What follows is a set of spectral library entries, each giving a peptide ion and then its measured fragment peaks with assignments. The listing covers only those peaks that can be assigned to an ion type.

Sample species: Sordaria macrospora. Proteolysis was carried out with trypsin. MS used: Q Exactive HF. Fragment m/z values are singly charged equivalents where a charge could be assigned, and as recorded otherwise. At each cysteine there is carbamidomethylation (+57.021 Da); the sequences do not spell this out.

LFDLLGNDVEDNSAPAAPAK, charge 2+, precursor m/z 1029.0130
147.113 21 y1
169.097 11 int AP
199.181 11 int LL-CO
201.124 8 y2-NH3
218.150 9 y2
227.175 13 int LL
229.119 11 int DL
233.165 20 a2
240.135 8 int APA
261.158 14 b2
263.103 7 int FD
297.193 4 y3-H2O
315.203 100 y3
342.204 16 int DLL
376.188 94 b3
386.241 18 y4
457.275 3 y5
461.279 14 a4
489.272 17 b4
554.332 75 y6
625.364 3 y7
826.441 7 y9
941.462 4 y10
1070.504 13 y11
1169.571 4 y12
1284.608 4 y13
1455.658 15 y15
Probability correct: 99%